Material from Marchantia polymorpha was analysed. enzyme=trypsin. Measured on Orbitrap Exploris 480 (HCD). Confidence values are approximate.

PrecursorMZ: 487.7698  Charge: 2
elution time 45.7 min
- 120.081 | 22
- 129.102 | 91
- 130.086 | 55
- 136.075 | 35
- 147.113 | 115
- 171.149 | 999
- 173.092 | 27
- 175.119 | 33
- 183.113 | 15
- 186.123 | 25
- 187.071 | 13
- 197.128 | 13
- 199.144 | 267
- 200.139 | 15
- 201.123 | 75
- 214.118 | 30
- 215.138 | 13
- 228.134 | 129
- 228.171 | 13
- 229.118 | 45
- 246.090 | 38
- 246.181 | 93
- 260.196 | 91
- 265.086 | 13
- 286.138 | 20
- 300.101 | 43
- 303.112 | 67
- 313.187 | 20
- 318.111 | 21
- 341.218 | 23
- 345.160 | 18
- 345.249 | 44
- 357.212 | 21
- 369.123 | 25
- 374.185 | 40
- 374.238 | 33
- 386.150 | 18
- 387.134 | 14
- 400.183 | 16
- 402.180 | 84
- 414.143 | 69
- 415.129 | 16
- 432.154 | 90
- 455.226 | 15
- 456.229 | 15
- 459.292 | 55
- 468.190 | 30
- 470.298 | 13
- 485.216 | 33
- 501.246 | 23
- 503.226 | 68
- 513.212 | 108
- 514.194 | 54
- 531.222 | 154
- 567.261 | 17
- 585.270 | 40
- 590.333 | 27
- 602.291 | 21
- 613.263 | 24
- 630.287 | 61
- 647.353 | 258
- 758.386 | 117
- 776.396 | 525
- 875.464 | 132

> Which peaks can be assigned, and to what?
{"147.113": "y1 +K", "246.181": "y2 +V", "345.249": "y3 +V", "459.292": "y4 +N", "590.333": "y5 +M", "647.353": "y6 +G", "776.396": "y7 +E", "875.464": "y8 +V", "199.144": "b2 +VV", "630.287": "b6", "129.102": "y1-H2O", "130.086": "y1-NH3", "228.171": "y2-H2O", "758.386": "y7-H2O", "613.263": "b6-NH3", "171.149": "a2", "186.123": "internal NV-CO", "187.071": "internal EG", "201.123": "internal VE-CO", "214.118": "internal NV", "229.118": "internal VE", "246.090": "internal MN", "286.138": "internal VEG", "300.101": "internal EGM-H2O", "303.112": "internal GMN", "313.187": "internal NVV", "318.111": "internal EGM", "345.160": "internal MNV", "402.180": "internal GMNV", "432.154": "internal EGMN"}

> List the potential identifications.
VVEGMNVVK (prob. 99%)

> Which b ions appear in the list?
b2 and b6.